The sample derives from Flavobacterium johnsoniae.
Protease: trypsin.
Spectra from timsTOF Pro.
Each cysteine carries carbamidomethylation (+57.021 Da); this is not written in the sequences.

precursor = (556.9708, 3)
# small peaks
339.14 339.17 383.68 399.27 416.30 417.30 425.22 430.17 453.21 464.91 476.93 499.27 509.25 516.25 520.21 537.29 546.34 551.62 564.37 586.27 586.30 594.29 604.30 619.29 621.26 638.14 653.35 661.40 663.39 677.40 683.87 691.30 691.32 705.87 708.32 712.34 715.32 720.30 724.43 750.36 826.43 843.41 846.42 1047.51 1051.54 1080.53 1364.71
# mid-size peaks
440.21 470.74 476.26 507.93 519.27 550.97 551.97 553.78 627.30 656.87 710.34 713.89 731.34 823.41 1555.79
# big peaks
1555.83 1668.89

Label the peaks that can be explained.
1668.89 → parent
1555.79 → y12
627.30 → b10++
519.27 → y12+++
713.89 → y11++
656.87 → y10++
476.26 → y11+++
440.21 → b7++
550.97 → parent-H2O+++
553.78 → b9++
416.30 → y3
499.27 → int. RDNL
399.27 → y3-NH3
546.34 → y4-NH3
339.17 → b3-H2O
677.40 → y5

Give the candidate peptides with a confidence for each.
IENHRDNLNFLKR
Match confidence: 0.99